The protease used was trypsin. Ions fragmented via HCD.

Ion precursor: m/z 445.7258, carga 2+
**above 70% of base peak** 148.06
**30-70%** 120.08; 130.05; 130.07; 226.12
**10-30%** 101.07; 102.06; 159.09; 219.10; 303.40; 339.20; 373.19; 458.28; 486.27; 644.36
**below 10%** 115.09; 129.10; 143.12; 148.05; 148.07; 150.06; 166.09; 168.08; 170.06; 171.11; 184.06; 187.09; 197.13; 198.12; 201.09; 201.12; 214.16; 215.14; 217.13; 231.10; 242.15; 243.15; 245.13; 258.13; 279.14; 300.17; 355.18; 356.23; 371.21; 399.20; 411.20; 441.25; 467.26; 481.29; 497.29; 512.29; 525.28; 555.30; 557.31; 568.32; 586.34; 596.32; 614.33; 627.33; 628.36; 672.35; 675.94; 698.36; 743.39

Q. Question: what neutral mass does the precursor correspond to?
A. 889.437 Da = 2 × (m/z − 1.00728).

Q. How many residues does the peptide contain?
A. 7 residues in total.

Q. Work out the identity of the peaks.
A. y1 +E 148.06, y2 +A 219.10, b2 +FP 245.13, b3 +Q 373.19, b4 +L 486.27, b5 +W 672.35, b6 +A 743.39, y1-18 130.05, y2-18 201.09, b3-18 355.18, a2 217.13, a4 458.28, a5 644.36, int. PQ-28 198.12, int. QL-28 214.16, int. PQ 226.12, int. QL 242.15, int. WA 258.13, int. LW 300.17, int. PQL 339.20, int. LWA 371.21, int. PQLW 525.28, int. PQLWA 596.32, imm. Q 101.07, imm. E 102.06, imm. F 120.08, imm. W 159.09

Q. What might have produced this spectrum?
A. FPQLWAE (prob. 0.95)

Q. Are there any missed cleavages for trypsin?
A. No missed cleavages.

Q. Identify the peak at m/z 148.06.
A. The peak at m/z 148.06 is the ion y1, which here means the last residue (E), charge 1+.

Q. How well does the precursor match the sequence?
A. The theoretical value, m/z 445.7240, yields a relative error of +4.1 ppm.